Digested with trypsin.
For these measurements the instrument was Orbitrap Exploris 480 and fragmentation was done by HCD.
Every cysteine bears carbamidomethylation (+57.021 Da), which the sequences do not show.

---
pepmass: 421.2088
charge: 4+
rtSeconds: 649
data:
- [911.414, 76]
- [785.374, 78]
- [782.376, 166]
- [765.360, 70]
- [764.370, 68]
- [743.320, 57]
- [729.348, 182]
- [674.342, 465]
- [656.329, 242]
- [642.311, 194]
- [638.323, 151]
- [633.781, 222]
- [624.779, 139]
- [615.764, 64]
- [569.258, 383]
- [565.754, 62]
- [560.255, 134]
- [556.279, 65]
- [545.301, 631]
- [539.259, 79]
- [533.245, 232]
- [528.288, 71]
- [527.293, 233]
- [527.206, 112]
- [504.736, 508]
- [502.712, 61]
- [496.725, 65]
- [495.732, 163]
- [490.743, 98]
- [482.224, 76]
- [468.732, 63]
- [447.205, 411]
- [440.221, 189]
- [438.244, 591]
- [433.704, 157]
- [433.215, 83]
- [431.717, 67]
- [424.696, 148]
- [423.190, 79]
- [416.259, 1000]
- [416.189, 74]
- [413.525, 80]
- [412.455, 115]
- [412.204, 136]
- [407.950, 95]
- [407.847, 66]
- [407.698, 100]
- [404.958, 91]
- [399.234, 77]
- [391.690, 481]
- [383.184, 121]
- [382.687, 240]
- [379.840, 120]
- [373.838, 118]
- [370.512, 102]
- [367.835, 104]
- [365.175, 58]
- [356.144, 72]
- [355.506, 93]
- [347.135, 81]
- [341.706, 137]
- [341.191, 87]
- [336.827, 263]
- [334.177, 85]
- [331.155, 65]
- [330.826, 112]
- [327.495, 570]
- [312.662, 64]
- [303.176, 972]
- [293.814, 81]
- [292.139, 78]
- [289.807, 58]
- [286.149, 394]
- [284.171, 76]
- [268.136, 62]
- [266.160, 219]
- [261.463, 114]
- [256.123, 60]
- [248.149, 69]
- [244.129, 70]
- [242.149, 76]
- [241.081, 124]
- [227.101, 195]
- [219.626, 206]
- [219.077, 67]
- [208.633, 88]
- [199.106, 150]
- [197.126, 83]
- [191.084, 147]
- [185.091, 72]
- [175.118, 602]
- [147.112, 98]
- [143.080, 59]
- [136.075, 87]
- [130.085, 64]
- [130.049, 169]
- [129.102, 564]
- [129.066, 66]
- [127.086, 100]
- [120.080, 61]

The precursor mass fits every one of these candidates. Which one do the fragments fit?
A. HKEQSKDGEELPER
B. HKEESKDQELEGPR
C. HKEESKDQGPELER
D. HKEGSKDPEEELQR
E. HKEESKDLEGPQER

The answer is D. Matches (b and y ions) = 2 for A, 2 for B, 2 for C, 19 for D and 2 for E.

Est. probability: 0.99
Matched peaks:
mz,ion
175.118,y1
303.176,y2
416.259,y3
208.633,y3(2+)
545.301,y4
674.342,y5
266.160,b2
539.259,b5
334.177,b6(2+)
782.376,b7
391.690,b7(2+)
261.463,b7(3+)
440.221,b8(2+)
293.814,b8(3+)
504.736,b9(2+)
336.827,b9(3+)
569.258,b10(2+)
379.840,b10(3+)
633.781,b11(2+)
286.149,y2-NH3
399.234,y3-NH3
527.293,y4-H2O
656.329,y5-H2O
785.374,y6-H2O
248.149,b2-H2O
764.370,b7-H2O
382.687,b7-H2O(2+)
495.732,b9-H2O(2+)
560.255,b10-H2O(2+)
624.779,b11-H2O(2+)
199.106,int. PE-CO
227.101,int. PE
242.149,int. LQ
244.129,int. KD
356.144,int. PEE